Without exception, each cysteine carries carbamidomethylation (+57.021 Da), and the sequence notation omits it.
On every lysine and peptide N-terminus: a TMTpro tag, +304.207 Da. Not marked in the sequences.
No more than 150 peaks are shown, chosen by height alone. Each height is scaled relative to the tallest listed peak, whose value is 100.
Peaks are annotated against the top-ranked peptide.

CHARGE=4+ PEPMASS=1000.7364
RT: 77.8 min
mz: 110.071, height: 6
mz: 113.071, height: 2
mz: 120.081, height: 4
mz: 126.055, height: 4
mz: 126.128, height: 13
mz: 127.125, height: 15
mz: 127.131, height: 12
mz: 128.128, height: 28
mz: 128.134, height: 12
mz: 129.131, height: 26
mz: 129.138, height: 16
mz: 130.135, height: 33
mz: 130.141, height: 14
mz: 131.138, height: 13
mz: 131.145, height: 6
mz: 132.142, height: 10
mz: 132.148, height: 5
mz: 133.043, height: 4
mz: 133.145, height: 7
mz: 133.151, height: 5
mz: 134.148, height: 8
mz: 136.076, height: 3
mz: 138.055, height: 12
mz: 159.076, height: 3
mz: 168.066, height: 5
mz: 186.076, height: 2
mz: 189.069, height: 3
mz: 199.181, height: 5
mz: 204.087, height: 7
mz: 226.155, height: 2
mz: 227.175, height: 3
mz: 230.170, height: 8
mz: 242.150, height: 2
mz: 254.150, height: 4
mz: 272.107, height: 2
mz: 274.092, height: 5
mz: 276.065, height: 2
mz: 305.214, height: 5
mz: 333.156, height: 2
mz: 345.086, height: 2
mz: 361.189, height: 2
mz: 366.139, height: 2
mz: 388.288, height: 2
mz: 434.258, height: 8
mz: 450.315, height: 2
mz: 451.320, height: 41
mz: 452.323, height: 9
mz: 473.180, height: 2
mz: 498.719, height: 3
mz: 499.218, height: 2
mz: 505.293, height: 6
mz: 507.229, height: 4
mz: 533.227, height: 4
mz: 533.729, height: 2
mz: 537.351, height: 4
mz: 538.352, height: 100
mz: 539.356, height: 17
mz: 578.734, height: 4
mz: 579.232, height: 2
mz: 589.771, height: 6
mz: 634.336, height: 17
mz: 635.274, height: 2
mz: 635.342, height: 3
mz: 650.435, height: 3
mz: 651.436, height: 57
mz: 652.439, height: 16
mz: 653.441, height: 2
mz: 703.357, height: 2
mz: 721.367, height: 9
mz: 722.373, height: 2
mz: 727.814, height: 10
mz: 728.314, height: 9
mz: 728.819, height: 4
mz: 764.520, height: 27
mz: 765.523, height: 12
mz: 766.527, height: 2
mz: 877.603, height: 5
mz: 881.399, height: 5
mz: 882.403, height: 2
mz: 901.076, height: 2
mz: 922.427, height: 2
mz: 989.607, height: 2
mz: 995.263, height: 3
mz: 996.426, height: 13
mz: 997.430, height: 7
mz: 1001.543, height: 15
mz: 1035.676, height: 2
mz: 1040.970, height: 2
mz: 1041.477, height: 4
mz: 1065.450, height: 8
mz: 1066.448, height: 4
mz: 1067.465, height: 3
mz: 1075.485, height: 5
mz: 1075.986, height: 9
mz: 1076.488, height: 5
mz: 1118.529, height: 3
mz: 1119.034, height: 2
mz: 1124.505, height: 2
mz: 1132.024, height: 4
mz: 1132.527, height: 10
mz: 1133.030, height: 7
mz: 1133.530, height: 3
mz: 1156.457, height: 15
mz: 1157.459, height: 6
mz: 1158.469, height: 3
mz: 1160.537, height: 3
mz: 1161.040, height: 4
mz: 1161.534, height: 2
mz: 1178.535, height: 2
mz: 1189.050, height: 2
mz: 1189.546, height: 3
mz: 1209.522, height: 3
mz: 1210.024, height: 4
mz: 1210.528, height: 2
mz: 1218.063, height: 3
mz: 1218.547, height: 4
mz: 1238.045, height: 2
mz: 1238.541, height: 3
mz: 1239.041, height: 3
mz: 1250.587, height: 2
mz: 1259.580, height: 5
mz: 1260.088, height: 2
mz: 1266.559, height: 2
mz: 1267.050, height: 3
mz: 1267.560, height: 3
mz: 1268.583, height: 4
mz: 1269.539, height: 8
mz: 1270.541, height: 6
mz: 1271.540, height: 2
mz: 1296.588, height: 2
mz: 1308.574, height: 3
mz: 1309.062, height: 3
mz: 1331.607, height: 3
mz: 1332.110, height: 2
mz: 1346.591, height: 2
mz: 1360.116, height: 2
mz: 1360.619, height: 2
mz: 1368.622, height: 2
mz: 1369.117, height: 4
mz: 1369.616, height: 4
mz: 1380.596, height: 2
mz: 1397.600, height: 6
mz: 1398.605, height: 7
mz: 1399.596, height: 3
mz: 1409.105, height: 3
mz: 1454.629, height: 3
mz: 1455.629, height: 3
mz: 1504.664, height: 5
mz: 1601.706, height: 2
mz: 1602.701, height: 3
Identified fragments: 451.320 -> y1, 538.352 -> y2, 651.436 -> y3, 764.520 -> y4, 877.603 -> y5, 1035.676 -> y7, 434.258 -> b1, 505.293 -> b2, 634.336 -> b3, 721.367 -> b4, 881.399 -> b5, 996.426 -> b6, 1156.457 -> b7, 1269.539 -> b8, 1397.600 -> b9, 1454.629 -> b10, 1601.706 -> b11, 1040.970 -> b15²⁺, 1209.522 -> b18²⁺, 1238.045 -> b19²⁺, 1266.559 -> b20²⁺, 703.357 -> b4-H2O, 1075.485 -> b16-H3PO4²⁺, 1132.024 -> b17-H3PO4²⁺, 1160.537 -> b18-H3PO4²⁺, 1189.050 -> b19-H3PO4²⁺, 1296.588 -> b22-H3PO4²⁺, 1368.622 -> b24-H3PO4²⁺, 1409.105 -> b24-NH3²⁺, 159.076 -> internal GT, 189.069 -> internal GM, 199.181 -> internal LL-CO, 227.175 -> internal LL, 242.150 -> internal LQ, 276.065 -> internal CD, 333.156 -> internal QGF, 110.071 -> imm(H), 120.081 -> imm(F), 133.043 -> imm(C(cam)), 305.214 -> cleaved tag, 126.128 -> reporter, 127.125 -> reporter, 127.131 -> reporter, 128.128 -> reporter, 128.134 -> reporter, 129.131 -> reporter, 129.138 -> reporter, 130.135 -> reporter, 130.141 -> reporter, 131.138 -> reporter, 131.145 -> reporter, 132.142 -> reporter, 132.148 -> reporter, 133.145 -> reporter, 133.151 -> reporter, 134.148 -> reporter, 452.323 -> y1 isotope, 539.356 -> y2 isotope, 635.342 -> b3 isotope, 652.439 -> y3 isotope, 653.441 -> y3 2nd isotope, 722.373 -> b4 isotope, 765.523 -> y4 isotope, 766.527 -> y4 2nd isotope, 882.403 -> b5 isotope, 997.430 -> b6 isotope, 1041.477 -> b15²⁺ isotope, 1075.986 -> b16-H3PO4²⁺ isotope, 1076.488 -> b16-H3PO4²⁺ 2nd isotope, 1132.527 -> b17-H3PO4²⁺ isotope, 1133.030 -> b17-H3PO4²⁺ 2nd isotope, 1133.530 -> b17-H3PO4²⁺ 3rd isotope, 1157.459 -> b7 isotope, 1158.469 -> b7 2nd isotope, 1161.040 -> b18-H3PO4²⁺ isotope, 1161.534 -> b18-H3PO4²⁺ 2nd isotope, 1189.546 -> b19-H3PO4²⁺ isotope, 1210.024 -> b18²⁺ isotope, 1210.528 -> b18²⁺ 2nd isotope, 1238.541 -> b19²⁺ isotope, 1239.041 -> b19²⁺ 2nd isotope, 1267.050 -> b20²⁺ isotope, 1267.560 -> b20²⁺ 2nd isotope, 1270.541 -> b8 isotope, 1271.540 -> b8 2nd isotope, 1369.117 -> b24-H3PO4²⁺ isotope, 1369.616 -> b24-H3PO4²⁺ 2nd isotope, 1398.605 -> b9 isotope, 1455.629 -> b10 isotope, 1602.701 -> b11 isotope
Top candidate: EAESCDCLQGFQLTHS(+79.97)LGGGTGSGMGTLLISK [0.50] / EAESCDCLQGFQLT(+79.97)HSLGGGTGSGMGTLLISK [0.35] / EAESCDCLQGFQLTHS(+79.97)LGGGTGSGMGTLLLSK [0.10]

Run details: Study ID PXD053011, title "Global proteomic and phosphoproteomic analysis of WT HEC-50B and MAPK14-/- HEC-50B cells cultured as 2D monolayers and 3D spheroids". Sample from Homo sapiens. Experimental condition: strain: HEC-50B; material: cells; time: 12 days culture; extract: phosphopeptides (Fe-NTA enrichment); mixed conditions: wild type and MAPK14 knockout, 2D monolayer and 3D spheroid; fraction: 2. Proteins were proteolysed with trypsin. Spectra from Orbitrap Exploris 480, fragmentation method HCD.